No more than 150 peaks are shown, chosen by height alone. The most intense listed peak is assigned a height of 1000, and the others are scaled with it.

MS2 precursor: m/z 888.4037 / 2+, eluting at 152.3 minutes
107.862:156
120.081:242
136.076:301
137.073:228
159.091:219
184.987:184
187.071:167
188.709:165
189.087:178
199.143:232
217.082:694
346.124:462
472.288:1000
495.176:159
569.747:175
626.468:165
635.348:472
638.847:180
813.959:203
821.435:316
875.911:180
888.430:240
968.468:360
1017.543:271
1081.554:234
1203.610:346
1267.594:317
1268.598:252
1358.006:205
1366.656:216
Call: SEEYGEIM(ox)WYPSLR
Confidence: 99%
Modifications: oxidation on M8 | Calculated monoisotopic mass: 1774.7872 Da | Protein match: L-gulonolactone oxidase (LOC112280369, A0A2K1KXQ7) | Residues: 273-286 | Neutral mass: 1774.793 Da | Residues whose order the peaks leave open: S1-E2, G5-E6, P11-R14
Marked peaks: immonium Y at 136.076, immonium W at 159.091, int GE at 187.071, a2 at 189.087, b2 at 217.082, b3 at 346.124, y4 at 472.288, y5 at 635.348, y6 at 821.435, y7 at 968.468, y8 at 1081.554, y10-CH4SO at 1203.610, y10 at 1267.594, y10 isotope at 1268.598

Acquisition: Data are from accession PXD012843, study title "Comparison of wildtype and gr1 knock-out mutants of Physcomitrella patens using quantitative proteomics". This one is from Physcomitrium patens. Sample details: material: protonema; treatment: low light; mixed genotypes: wild type background (plastid roGFP2 sensor line) and gr1 knockout. Proteins were digested with trypsin. MS/MS on Q Exactive, fragmentation by HCD.